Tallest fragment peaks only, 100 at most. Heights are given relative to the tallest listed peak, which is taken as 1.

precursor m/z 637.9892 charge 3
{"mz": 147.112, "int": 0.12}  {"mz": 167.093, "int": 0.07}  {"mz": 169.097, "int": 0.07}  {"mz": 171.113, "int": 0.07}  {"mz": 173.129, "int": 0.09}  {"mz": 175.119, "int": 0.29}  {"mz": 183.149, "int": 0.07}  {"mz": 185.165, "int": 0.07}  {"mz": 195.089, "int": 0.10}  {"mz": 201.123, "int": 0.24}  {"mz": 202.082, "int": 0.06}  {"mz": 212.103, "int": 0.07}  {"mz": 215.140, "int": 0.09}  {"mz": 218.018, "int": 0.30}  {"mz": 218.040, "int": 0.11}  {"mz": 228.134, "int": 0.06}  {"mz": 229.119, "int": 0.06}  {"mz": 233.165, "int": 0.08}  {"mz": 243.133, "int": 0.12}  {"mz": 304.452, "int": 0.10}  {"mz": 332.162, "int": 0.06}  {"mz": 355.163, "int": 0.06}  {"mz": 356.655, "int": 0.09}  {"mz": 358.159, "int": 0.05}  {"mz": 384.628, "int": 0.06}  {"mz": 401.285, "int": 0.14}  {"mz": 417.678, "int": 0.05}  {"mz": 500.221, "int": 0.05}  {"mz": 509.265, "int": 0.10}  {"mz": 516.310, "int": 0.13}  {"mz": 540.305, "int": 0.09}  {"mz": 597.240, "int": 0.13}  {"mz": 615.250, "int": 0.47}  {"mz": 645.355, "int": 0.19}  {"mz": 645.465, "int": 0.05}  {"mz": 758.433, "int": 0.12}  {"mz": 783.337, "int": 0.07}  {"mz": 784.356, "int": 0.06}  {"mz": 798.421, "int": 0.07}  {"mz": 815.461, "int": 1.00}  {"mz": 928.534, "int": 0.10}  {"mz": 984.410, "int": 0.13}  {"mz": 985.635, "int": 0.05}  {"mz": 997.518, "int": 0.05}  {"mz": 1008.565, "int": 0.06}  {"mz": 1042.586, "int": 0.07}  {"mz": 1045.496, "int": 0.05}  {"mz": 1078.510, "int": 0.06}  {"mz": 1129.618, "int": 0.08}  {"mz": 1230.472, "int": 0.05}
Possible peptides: {"GHSFADPASNLGLEDIIR": 0.99}
PTMs: none
Formula: C83H130N24O28
Calculated mass: 1910.9486 Da
Error: -1.5 ppm
Matched intensity: 69%
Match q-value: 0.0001
Measured neutral mass: 1910.946 Da
Order not shown by the fragments: G1-H2, S3-A5
Peak assignments: 175.119 (y_1+) | 401.285 (y_3+) | 516.310 (y_4+) | 645.355 (y_5+) | 758.433 (y_6+) | 815.461 (y_7+) | 928.534 (y_8+) | 1042.586 (y_9+) | 1129.618 (y_10+) | 195.089 (b_2+) | 500.221 (b_5+) | 615.250 (b_6+) | 356.655 (b_7++) | 783.337 (b_8+) | 984.410 (b_10+) | 597.240 (b_6-H2O+) | 167.093 (a_2+) | 169.097 (int(PA)) | 171.113 (int(LG)) | 201.123 (int(DI-CO)) | 202.082 (int(SN)) | 215.140 (int(LE-CO)) | 228.134 (int(NL)) | 229.119 (int(DI)) | 243.133 (int(LE)) | 355.163 (int(ADPA)) | 358.159 (int(LED))

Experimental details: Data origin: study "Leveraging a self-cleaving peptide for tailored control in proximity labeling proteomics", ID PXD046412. The sample material stems from Homo sapiens. Sample details: material: cells; extract: streptavidin pull-down of biotinylated proteins. Digest: trypsin. The instrument used was Q Exactive HF. Charge deconvolution was applied to those fragments whose charge was readable.